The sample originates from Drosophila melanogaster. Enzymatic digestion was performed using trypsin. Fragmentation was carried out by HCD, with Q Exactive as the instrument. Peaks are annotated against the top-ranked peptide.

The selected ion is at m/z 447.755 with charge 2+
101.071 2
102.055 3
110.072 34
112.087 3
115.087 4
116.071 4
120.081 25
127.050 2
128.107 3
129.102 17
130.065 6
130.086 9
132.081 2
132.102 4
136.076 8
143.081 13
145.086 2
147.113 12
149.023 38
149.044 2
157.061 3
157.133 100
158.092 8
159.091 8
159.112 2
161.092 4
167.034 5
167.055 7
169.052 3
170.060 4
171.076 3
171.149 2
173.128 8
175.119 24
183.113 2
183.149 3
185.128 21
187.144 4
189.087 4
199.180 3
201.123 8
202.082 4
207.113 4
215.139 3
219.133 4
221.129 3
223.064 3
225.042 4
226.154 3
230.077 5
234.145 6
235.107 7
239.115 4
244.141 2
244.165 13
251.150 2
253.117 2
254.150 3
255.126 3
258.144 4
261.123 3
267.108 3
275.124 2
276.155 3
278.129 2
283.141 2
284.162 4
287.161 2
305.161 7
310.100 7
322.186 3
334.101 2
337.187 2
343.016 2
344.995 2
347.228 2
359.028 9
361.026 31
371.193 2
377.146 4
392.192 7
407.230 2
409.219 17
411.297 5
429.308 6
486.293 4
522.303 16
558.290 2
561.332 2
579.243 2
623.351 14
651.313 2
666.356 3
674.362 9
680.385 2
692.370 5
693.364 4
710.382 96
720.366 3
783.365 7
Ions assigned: 175.119 is y1, 322.186 is y2, 409.219 is y3, 522.303 is y4, 623.351 is y5, 710.382 is y6, 185.128 is b2, 486.293 is b5, 158.092 is y1-NH3, 305.161 is y2-NH3, 392.192 is y3-NH3, 692.370 is y6-H2O, 254.150 is b3-H2O, 157.133 is a2, 244.165 is a3, 161.092 is internal-ST-CO, 171.076 is internal-ST-H2O, 173.128 is internal-IS-CO, 183.113 is internal-IS-H2O, 187.144 is internal-TI-CO, 189.087 is internal-ST, 201.123 is internal-IS, 207.113 is internal-SF-CO, 215.139 is internal-TI, 235.107 is internal-SF, 112.087 is R-NH3 immonium, 120.081 is F immonium
Candidates, best first:
#1 AISTISFR [confident]
Mods: none
Theoretical neutral mass: 893.4971 Da
Backbone bonds with an ion: 6 of 7
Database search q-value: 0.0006
Protein match: rRNA biogenesis protein RRP5 (Rrp5, Q9VC94)
Location: 1207-1214
Organism: Drosophila melanogaster